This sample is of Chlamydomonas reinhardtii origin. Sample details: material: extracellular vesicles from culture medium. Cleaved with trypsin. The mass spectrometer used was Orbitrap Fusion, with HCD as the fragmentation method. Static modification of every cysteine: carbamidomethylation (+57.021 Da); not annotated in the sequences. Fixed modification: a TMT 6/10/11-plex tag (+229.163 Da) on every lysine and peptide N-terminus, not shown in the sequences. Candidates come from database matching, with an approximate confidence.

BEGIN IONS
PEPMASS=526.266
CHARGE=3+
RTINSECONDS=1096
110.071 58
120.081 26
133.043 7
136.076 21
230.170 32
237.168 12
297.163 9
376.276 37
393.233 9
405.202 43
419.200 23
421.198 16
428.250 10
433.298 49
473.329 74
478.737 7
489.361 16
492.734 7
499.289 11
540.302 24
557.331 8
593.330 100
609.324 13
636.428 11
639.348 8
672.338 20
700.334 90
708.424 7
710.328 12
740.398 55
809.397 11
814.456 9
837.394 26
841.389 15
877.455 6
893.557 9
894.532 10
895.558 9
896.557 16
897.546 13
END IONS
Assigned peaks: 376.276 y1 +K; 433.298 y2 +G; 593.330 y3 +C; 740.398 y4 +F; 877.455 y5 +H; 393.233 b1 +Y; 540.302 b2 +F; 700.334 b3 +C; 837.394 b4 +H; 419.200 b4++; 492.734 b5++ +F; 672.338 a3; 809.397 a4; 110.071 imm. H; 120.081 imm. F; 133.043 imm. C(cam); 136.076 imm. Y; 230.170 intact tag
Best candidate: YFCHFCGK (confidence 99%)
Chemical formula: C67[13C]8H107N15[15N]2O16S2 | Explained intensity: 64% | Measured neutral mass: 1575.776 Da | Residues whose order the peaks leave open: none